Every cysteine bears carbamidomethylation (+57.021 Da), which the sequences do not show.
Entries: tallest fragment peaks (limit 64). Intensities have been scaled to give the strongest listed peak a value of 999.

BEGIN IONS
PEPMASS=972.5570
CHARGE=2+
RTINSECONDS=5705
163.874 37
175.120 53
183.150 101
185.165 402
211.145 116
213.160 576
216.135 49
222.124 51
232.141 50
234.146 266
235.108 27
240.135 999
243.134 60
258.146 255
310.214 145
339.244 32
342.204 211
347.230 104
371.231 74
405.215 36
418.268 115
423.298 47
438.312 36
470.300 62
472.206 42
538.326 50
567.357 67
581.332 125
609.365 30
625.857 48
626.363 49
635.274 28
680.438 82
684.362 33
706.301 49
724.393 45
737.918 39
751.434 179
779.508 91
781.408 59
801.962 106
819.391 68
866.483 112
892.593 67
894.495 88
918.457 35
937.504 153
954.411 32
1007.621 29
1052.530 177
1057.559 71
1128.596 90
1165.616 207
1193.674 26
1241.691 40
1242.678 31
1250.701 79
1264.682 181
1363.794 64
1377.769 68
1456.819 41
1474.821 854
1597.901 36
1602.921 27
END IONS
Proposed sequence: VLEKPIVIDADGLYAISK [99%]
Mods: none; Chemical formula: C90H150N20O27; Calculated mass: 1943.0979 Da; Matched intensity: 88%; Cleavages seen: 14 of 17; Species: Bombyx mori; Neutral mass: 1943.099 Da
Labelled peaks:
183.150 → internal-PI-CO
185.165 → a2
211.145 → internal-PI
213.160 → b2
216.135 → y2-H2O
234.146 → y2
235.108 → internal-YA
240.135 → internal-EK-H2O
243.134 → internal-LE
258.146 → internal-EK
310.214 → internal-PIV
339.244 → internal-KPI
342.204 → b3
347.230 → y3
371.231 → internal-LEK
405.215 → internal-GLYA
418.268 → y4
423.298 → internal-PIVI
438.312 → internal-KPIV
470.300 → b4
538.326 → internal-PIVID
567.357 → b5
581.332 → y5
609.365 → internal-PIVIDA
625.857 → b12^2+
626.363 → b12^2+ iso1
680.438 → b6
737.918 → y14^2+
751.434 → y7
779.508 → b7
801.962 → y15^2+
866.483 → y16^2+
892.593 → b8
937.504 → y9
1007.621 → b9
1052.530 → y10
1165.616 → y11
1193.674 → b11
1250.701 → b12
1264.682 → y12
1363.794 → b13
1377.769 → y13
1456.819 → y14-H2O
1474.821 → y14
1597.901 → b15
1602.921 → y15

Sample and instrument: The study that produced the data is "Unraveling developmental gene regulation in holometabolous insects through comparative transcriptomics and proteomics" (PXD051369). The sample material stems from Bombyx mori. Experimental condition: material: whole animal; time: pupa, day 3 post-pupation; stage: pupa. The protein sample was treated with trypsin for digestion. These are HCD spectra acquired on Orbitrap Exploris 480.